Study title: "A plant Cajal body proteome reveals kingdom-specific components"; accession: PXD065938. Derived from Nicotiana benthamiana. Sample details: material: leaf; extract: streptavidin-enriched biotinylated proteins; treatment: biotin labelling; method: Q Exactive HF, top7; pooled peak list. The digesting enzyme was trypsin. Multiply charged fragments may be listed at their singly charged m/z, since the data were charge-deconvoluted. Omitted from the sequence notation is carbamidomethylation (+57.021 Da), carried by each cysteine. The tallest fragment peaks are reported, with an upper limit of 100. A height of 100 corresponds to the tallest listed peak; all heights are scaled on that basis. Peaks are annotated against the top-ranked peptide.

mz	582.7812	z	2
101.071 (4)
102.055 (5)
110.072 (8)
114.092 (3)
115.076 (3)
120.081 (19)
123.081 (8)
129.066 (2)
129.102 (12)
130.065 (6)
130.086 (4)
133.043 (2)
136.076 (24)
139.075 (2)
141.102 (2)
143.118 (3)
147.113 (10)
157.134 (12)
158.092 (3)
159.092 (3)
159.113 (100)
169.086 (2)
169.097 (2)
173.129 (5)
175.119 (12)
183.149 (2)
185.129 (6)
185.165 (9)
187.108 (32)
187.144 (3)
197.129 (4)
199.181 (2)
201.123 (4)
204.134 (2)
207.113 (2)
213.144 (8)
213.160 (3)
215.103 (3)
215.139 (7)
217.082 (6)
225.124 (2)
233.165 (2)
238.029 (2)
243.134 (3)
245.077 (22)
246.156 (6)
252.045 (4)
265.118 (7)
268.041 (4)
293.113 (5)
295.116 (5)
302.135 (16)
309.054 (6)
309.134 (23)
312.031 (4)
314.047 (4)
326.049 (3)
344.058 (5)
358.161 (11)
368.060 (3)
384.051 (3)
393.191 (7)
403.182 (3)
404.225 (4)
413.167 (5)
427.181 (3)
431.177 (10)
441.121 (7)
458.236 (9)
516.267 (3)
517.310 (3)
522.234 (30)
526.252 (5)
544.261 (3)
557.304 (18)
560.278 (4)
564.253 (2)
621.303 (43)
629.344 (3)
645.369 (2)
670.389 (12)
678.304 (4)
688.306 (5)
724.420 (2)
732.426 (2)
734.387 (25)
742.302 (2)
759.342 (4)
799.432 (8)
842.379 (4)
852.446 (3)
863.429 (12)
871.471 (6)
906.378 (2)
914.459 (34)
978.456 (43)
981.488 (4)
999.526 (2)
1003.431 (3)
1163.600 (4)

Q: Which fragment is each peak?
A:
mz,ion
159.11,a(2)
621.30,y(5)
978.46,y(8)
914.46,y(8)-CH4SO
187.11,b(2)
522.23,y(4)
734.39,y(6)
245.08,internal-DE
557.30,y(5)-CH4SO
302.14,b(3)
175.12,y(1)
670.39,y(6)-CH4SO
863.43,y(7)
358.16,internal-DEL
431.18,b(4)
185.17,internal-LV-CO
458.24,y(4)-CH4SO
799.43,y(7)-CH4SO
393.19,y(3)
215.14,internal-EL-CO
246.16,y(2)
217.08,internal-DE-CO
413.17,b(4)-H2O
526.25,b(5)-H2O
102.06,imm(E)
213.16,internal-LV
158.09,y(1)-NH3
215.10,internal-VD
243.13,internal-EL
544.26,b(5)
516.27,a(5)
403.18,a(4)
225.12,internal-EL-H2O
169.10,b(2)-H2O

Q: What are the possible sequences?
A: {"SVDELVEM(ox)AR": "confident, 99%"}

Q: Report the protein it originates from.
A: Clustered mitochondria protein homolog isoform X1 (LOC104234895, A0A1U7X404, Nicotiana sylvestris), residues 684 to 693 (not unique: other genes encoding it, 1).

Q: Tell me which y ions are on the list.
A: y1, y2, y3, y4, y5, y6, y7 and y8.

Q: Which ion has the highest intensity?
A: The peak at m/z 159.113 is assigned to a(2), which represents the first 2 residues (SV), charge 1+, minus CO.

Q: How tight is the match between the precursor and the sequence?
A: The computed m/z is 582.7819; the error is therefore -1.2 ppm.